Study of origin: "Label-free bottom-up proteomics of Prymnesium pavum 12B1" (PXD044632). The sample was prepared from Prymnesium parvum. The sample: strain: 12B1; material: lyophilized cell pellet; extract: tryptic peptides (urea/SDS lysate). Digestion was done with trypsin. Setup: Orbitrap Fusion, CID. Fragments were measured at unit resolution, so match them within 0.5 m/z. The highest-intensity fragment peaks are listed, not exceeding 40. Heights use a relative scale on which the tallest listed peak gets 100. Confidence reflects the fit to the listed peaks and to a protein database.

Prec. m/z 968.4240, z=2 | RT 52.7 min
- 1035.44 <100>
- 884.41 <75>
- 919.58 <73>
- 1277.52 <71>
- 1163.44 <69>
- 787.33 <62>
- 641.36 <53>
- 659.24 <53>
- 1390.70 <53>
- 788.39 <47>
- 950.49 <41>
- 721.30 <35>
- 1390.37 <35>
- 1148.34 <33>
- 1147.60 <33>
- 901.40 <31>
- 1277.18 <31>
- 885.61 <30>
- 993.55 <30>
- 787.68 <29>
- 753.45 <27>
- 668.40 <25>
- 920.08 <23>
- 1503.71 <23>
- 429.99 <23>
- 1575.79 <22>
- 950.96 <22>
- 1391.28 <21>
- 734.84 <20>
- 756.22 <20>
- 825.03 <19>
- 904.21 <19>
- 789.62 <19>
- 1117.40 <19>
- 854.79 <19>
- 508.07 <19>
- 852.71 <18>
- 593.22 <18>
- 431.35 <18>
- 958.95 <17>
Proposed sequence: TDDTLLNQGQESSDADAR
Certainty: 0.90
Alternative assignments: none
PTMs: none
Molecular formula: C75H122N24O36
Calculated mass: 1934.8454 Da
Error: -6.1 ppm
Explained intensity: 46%
Cleavages seen: 7 of 17
Protein: ADP,ATP carrier protein (AB1Y20_023288, A0AB34JGC1)
Location: 301-318
Precursor neutral mass: 1934.833 Da
Order not shown by the fragments: T1-T4, G9-E11, S12-A15, D16-R18
Fragment ions:
721.30,y7
1035.44,y10
1163.44,y11
1277.52,y12
1390.70,y13
1503.71,y14
659.24,b6
901.40,b8
1575.79,b15
641.36,b6-H2O
756.22,b7-NH3
884.41,b8-NH3
885.61,b8-NH3 M+1